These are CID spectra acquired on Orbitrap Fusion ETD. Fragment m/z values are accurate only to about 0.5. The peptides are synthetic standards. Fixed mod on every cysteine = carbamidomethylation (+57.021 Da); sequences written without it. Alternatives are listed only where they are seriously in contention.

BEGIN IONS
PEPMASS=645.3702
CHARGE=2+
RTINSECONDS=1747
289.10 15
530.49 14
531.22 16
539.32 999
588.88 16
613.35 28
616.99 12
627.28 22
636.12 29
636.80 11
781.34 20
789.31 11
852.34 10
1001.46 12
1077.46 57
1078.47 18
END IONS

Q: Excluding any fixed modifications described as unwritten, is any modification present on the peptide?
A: Negative.

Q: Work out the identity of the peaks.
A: 289.10 = y2 +NR, 531.22 = y4 +LE, 1077.46 = y10, 539.32 = y10 2+, 1001.46 = b10, 627.28 = y5-NH3, 636.12 = parent-H2O 2+, 1078.47 = y10 M+1

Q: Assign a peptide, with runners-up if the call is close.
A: IVPGAAHILENR
P(correct): 99%
Other contenders: none close

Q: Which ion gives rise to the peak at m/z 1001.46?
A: The ion at m/z 1001.46 is b10, corresponding to the first 10 residues (IVPGAAHILE), charge 1+.

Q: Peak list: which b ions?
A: b10.

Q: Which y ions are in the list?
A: y2, y4 and y10.